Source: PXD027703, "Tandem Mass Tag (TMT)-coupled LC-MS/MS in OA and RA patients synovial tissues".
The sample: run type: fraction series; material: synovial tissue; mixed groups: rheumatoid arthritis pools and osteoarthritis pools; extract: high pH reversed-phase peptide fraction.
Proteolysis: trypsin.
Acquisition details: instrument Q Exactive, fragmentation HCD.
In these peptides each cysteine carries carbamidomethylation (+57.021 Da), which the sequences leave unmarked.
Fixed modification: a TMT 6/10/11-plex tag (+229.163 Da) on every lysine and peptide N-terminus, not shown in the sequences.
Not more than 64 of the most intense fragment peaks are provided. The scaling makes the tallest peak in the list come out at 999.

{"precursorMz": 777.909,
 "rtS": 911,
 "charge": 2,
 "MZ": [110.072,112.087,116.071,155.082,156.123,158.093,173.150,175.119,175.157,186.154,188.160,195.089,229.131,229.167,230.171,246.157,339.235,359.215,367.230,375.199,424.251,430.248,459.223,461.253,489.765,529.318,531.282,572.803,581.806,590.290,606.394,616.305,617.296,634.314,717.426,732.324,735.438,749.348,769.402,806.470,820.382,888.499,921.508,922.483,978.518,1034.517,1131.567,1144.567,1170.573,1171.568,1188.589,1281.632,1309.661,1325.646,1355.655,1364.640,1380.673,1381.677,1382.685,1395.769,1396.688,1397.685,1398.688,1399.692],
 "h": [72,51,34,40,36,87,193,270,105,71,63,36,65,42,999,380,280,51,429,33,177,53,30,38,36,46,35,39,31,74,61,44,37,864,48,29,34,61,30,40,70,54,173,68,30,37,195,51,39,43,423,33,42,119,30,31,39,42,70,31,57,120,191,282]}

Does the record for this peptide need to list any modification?
No reportable modification.

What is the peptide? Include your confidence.
HGPLTADGTTEAR (very strong)

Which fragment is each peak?
mz,ion
230.17,cleaved tag
634.31,y(6)
367.23,b(1)
1188.59,y(12)
246.16,y(2)
339.24,a(1)
175.12,y(1)
1131.57,y(11)
424.25,b(2)
921.51,b(7)
158.09,y(1)-NH3
110.07,imm(H)
820.38,y(8)
229.13,y(2)-NH3
749.35,y(7)
112.09,imm(R-NH3)
717.43,b(5)-H2O
616.31,y(6)-H2O
1171.57,y(12)-NH3
1309.66,b(11)
806.47,b(6)
155.08,int(GP)
1170.57,y(12)-H2O
461.25,b(7)++
1034.52,y(10)
617.30,y(6)-NH3
489.77,b(8)++
531.28,b(9)-H2O++
735.44,b(5)
375.20,y(3)
581.81,b(10)-H2O++
769.40,parent-NH3++
978.52,b(8)
459.22,y(4)-NH3
732.32,y(7)-NH3

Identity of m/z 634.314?
m/z 634.314, ion y(6), the last 6 residues (GTTEAR), charge 1+.

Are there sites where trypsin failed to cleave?
None present.

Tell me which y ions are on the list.
y1, y2, y3, y6, y7, y8, y10, y11 and y12.

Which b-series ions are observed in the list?
b1, b2, b5, b6, b7, b8 and b11.